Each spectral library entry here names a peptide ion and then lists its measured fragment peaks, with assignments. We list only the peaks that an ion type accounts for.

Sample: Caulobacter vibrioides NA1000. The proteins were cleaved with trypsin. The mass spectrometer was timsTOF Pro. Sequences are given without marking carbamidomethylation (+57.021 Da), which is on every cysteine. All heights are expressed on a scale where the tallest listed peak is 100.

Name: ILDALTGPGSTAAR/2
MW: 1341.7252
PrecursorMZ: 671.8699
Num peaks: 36
199.180 2 a2
227.174 3 b2
272.159 2 int LTG
300.154 12 int LDA
317.192 1 y3
342.201 21 b3
385.245 11 a4
401.201 4 int DALT
413.239 35 b4
418.242 2 y4
465.753 1 y10²⁺
498.328 12 a5
505.270 2 y5
526.323 16 b5
549.779 4 y12-H2O²⁺
558.785 2 y12²⁺
599.373 3 a6
606.321 2 y13-H2O²⁺
609.360 9 b6-H2O
615.321 3 y13²⁺
627.370 10 b6
659.347 50 y7
662.866 8 parent-H2O²⁺
666.382 5 b7-H2O
684.393 5 b7
698.351 2 y8-H2O
716.368 81 y8
799.406 3 y9-H2O
817.417 100 y9
912.486 4 y10-H2O
930.500 23 y10
983.524 1 y11-H2O
1001.537 11 y11
1098.557 1 y12-H2O
1116.566 28 y12
1342.737 13 parent
Estimated confidence: 0.99

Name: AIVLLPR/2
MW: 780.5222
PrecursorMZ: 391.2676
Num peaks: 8
255.143 6 y2-NH3
272.170 4 y2
326.243 2 int IVL
368.231 7 y3-NH3
385.255 20 y3
498.338 73 y4
597.408 100 y5
710.488 5 y6
Estimated confidence: 0.99

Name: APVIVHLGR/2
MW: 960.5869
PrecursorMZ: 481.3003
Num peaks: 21
232.143 2 y2
251.150 1 int HL
268.164 9 b3
310.213 9 int PVI
345.223 6 y3
350.216 6 int IVH
353.257 4 a4
381.251 5 b4
465.249 3 y4-NH3
472.291 2 parent-H2O²⁺
472.797 2 parent-H2O²⁺ 13C
564.323 8 y5-NH3
581.352 100 y5
617.367 3 b6
659.425 3 int PVIVHL
677.408 4 y6-NH3
694.437 92 y6
776.487 2 y7-NH3
793.504 62 y7
890.557 55 y8
961.595 20 parent
Estimated confidence: 0.99

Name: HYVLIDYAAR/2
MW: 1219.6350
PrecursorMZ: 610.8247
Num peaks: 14
273.135 4 a2
301.128 11 b2
382.186 4 b3-H2O
400.198 6 b3
480.258 7 y4
595.285 6 y5
708.360 4 y6
741.394 4 b6
803.443 1 y7-H2O
804.423 1 y7-NH3
821.454 11 y7
920.517 23 y8
1083.586 12 y9
1220.641 100 parent
Estimated confidence: 0.99

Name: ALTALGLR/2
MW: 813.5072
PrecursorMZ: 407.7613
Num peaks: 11
268.163 8 b3-H2O
271.177 18 y2-NH3
286.176 10 b3
328.200 2 y3-NH3
345.223 24 y3
441.280 11 y4-NH3
458.310 49 y4
529.348 47 y5
630.394 100 y6
725.472 20 y7-H2O
743.468 5 y7
Estimated confidence: 0.99